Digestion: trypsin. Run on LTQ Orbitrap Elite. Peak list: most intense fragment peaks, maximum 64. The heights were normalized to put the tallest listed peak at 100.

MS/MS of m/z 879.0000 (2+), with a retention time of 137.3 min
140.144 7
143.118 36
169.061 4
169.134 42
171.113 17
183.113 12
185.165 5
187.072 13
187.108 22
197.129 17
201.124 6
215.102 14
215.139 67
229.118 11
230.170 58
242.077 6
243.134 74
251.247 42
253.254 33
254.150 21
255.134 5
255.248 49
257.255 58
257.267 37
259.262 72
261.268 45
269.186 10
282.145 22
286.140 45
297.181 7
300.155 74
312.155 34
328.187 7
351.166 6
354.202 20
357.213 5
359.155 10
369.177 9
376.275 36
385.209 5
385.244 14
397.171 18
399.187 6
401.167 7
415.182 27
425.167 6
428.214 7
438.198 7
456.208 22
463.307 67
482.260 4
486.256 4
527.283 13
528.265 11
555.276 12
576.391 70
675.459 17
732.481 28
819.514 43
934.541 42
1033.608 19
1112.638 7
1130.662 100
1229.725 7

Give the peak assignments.
143.118 int. GI-CO | 169.061 int. EG-H2O | 169.134 int. VP-CO | 171.113 int. GI | 183.113 int. LS-H2O | 187.072 int. EG | 187.108 int. DV-CO | 197.129 int. VP | 201.124 int. LS | 215.102 int. DV | 215.139 a2 | 229.118 int. ID | 230.170 cleaved tag | 243.134 b2 | 282.145 b3-H2O | 286.140 int. GID | 300.155 b3 | 312.155 int. DVP | 328.187 int. IDV | 357.213 int. SGVL | 359.155 int. VDSG | 376.275 y1 | 385.209 int. GIDV | 399.187 int. PVDS | 415.182 int. EGID | 456.208 int. PVDSG | 463.307 y2 | 528.265 b5 | 555.276 int. PVDSGV | 576.391 y3 | 675.459 y4 | 732.481 y5 | 819.514 y6 | 934.541 y7 | 1033.608 y8 | 1130.662 y9 | 1229.725 y10

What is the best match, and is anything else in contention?
1) LEGIDVPVDSGVLSK(+229.16) - near certain